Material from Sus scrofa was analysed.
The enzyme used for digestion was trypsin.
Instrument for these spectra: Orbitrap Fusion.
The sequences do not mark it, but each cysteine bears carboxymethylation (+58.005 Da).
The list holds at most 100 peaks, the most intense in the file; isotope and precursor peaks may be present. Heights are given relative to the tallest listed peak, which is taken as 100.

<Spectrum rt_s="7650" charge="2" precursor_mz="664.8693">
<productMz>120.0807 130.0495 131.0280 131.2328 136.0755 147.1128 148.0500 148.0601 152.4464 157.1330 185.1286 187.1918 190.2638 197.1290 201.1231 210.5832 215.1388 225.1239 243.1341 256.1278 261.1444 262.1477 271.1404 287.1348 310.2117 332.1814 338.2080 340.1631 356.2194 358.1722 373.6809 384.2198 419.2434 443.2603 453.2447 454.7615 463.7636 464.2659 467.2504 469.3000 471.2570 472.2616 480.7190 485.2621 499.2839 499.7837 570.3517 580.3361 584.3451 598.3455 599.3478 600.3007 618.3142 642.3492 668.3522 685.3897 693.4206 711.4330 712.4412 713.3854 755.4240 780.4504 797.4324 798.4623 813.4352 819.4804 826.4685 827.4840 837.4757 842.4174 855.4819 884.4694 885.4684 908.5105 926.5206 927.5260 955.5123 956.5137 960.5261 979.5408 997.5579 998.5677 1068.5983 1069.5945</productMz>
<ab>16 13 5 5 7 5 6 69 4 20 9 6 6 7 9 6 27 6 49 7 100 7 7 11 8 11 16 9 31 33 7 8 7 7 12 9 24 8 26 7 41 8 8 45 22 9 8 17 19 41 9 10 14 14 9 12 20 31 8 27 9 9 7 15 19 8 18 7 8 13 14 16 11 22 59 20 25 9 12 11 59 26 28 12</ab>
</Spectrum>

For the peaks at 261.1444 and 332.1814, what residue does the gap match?
Peak-to-peak difference 71.0370; matches alanine (A), residue mass 71.0371.

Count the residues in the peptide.
13 residues.

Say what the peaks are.
261.1444 -> y_2; 148.0601 -> y_1; 997.5579 -> b_10; 926.5206 -> b_9; 243.1341 -> b_2; 485.2621 -> b_4; 598.3455 -> b_5; 356.2194 -> b_3; 711.4330 -> b_6; 1068.5983 -> b_11; 215.1388 -> a_2; 713.3854 -> y_8-H2O; 998.5677 -> b_10 13C; 467.2504 -> b_4-H2O; 955.5123 -> y_10-H2O; 908.5105 -> b_9-H2O; 693.4206 -> b_6-H2O; 927.5260 -> b_9 13C; 157.1330 -> internal AL-CO; 826.4685 -> y_9-H2O; 580.3361 -> b_5-H2O; 338.2080 -> b_3-H2O; 798.4623 -> b_7; 618.3142 -> y_7; 855.4819 -> b_8; 130.0495 -> y_1-H2O; 1069.5945 -> b_11 13C; 287.1348 -> internal SGAA; 979.5408 -> b_10-H2O; 332.1814 -> y_3; 600.3007 -> y_7-H2O; 185.1286 -> internal AL; 956.5137 -> y_10-H2O 13C; 599.3478 -> b_5 13C; 780.4504 -> b_7-H2O; 201.1231 -> internal IS; 837.4757 -> b_8-H2O; 570.3517 -> a_5; 712.4412 -> b_6 13C; 262.1477 -> y_2 13C; 827.4840 -> a_8; 469.3000 -> internal LIEI; 271.1404 -> internal GAAA; 225.1239 -> b_2-H2O

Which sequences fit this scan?
#1 ELIEIISGAAALE (99%)

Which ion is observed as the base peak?
The peak at m/z 261.1444 is assigned to y_2, which represents the last 2 residues (LE), charge 1+.

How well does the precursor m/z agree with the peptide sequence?
The m/z should be 664.8690 in theory, so the error is +0.4 ppm.

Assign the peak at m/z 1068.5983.
m/z 1068.5983 = b_11; the first 11 residues (ELIEIISGAAA), charge 1+.

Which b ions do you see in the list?
b2, b3, b4, b5, b6, b7, b8, b9, b10 and b11.